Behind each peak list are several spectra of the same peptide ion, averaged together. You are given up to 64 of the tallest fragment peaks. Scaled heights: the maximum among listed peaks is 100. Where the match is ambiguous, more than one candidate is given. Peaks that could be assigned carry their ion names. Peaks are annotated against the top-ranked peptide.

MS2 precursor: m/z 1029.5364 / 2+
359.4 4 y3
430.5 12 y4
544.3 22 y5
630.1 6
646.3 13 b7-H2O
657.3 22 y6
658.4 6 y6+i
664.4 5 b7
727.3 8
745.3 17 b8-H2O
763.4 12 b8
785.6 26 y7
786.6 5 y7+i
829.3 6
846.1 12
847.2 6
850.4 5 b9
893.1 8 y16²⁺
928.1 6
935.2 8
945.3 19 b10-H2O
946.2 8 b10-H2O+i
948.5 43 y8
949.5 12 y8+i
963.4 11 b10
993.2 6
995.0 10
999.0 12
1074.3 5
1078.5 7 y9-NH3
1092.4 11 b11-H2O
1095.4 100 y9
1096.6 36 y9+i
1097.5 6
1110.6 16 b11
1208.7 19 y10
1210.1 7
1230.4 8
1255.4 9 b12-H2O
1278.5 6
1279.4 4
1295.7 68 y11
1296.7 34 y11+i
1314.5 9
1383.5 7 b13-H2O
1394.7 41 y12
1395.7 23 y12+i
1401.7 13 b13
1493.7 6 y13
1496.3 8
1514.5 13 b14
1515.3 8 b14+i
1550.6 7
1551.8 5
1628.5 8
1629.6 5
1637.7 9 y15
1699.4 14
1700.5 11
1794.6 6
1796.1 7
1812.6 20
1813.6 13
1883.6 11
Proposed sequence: DGTFSGVVSIFYQLNAIAR [0.99]
Formula: C94H144N24O28; Monoisotopic mass: 2057.0582 Da; Share of listed intensity explained: 74%; Cleavages seen: 13 of 18; Protein match: Argininosuccinate synthase (arg12, O94354); Order taken from the database: D1-T3, S5-G6, I17-R19

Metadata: The sample under study is from Schizosaccharomyces pombe. The peptide ions were fragmented by CID. Low-resolution MS/MS; allow 0.5 m/z on fragment masses.